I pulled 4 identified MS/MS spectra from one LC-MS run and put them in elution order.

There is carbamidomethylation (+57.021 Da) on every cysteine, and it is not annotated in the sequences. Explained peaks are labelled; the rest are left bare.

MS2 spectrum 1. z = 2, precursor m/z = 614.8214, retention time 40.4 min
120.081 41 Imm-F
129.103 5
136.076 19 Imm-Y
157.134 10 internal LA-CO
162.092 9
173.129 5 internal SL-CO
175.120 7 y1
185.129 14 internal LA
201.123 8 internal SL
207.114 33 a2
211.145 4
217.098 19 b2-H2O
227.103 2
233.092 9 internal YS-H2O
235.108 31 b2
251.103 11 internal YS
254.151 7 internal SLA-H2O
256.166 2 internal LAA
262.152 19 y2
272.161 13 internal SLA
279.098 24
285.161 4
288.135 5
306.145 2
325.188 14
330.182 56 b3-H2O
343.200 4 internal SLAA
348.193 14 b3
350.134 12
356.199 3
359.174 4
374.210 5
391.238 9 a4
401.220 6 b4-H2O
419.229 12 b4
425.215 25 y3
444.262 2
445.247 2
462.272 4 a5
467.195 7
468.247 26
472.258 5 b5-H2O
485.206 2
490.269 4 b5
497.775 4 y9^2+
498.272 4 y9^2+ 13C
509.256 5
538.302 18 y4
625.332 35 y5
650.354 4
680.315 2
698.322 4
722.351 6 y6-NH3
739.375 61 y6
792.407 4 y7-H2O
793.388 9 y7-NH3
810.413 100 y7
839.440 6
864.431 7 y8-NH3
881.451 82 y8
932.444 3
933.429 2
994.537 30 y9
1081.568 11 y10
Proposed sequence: FSLAANSLYSR
Reliability: almost certain
Order not fixed by the main ion series: none

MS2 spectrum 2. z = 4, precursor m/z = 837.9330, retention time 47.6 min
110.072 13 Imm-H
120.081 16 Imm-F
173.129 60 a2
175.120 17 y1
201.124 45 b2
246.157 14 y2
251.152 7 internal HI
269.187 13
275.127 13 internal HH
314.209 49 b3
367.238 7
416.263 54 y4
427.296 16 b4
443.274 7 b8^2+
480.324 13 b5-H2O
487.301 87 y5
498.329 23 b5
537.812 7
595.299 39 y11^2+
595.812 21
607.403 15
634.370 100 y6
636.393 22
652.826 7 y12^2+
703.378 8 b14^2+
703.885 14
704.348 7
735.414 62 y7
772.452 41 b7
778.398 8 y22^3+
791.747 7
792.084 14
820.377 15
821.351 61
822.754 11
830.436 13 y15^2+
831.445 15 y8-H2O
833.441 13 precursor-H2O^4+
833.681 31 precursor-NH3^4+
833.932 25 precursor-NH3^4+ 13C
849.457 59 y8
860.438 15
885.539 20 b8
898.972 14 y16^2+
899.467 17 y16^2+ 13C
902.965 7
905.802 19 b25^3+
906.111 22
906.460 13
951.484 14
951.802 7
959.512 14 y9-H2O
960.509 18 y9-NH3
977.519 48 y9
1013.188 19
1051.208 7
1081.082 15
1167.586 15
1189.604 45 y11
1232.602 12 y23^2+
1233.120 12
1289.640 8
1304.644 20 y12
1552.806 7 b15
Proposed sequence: SLILAHHIMGAGFGFHNIKDPDQNTFAGLAR
Reliability: almost certain
Order not fixed by the main ion series: S1-L2, G10-G14, N17-K19, P21-D22, G28-L29

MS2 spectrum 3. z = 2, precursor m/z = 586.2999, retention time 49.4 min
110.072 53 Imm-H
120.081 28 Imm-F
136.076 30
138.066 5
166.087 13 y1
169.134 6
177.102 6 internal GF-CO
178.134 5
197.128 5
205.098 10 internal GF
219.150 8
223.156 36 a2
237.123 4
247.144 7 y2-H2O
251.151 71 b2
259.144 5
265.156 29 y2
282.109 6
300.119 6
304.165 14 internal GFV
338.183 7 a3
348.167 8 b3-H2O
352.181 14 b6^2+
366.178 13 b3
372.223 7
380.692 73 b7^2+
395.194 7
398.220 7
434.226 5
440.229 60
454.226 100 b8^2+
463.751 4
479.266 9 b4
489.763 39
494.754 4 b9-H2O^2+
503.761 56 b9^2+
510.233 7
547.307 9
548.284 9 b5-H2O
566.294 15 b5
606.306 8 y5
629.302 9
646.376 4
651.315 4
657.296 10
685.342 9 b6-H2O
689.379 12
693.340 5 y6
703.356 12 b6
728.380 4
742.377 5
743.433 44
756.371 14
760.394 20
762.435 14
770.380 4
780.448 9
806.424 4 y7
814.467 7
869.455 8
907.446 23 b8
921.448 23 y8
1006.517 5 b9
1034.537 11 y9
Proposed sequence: HLDLSHGFVF
Reliability: almost certain
Order not fixed by the main ion series: none

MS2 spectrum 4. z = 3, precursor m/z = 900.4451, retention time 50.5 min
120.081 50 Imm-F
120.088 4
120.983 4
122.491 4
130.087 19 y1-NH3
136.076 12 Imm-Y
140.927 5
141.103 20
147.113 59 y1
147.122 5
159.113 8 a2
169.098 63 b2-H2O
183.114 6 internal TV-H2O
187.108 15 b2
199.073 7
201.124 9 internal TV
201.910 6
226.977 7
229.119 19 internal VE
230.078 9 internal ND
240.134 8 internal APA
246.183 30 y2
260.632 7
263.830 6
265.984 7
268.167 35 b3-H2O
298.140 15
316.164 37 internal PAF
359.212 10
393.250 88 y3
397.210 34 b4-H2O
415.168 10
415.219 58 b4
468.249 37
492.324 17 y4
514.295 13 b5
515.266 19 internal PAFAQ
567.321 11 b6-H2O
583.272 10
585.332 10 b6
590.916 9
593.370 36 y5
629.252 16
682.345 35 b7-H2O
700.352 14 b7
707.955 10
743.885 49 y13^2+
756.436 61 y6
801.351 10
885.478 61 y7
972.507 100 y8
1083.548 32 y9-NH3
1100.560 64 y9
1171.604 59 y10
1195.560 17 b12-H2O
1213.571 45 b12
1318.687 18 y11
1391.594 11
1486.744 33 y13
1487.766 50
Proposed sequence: VSVEVADVNDNAPAFAQSEYTVFVK
Reliability: almost certain
Order not fixed by the main ion series: V1-S2, V3-E4, V8-A12, P13-A14

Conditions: The sample derives from Homo sapiens. Fragmentation by HCD.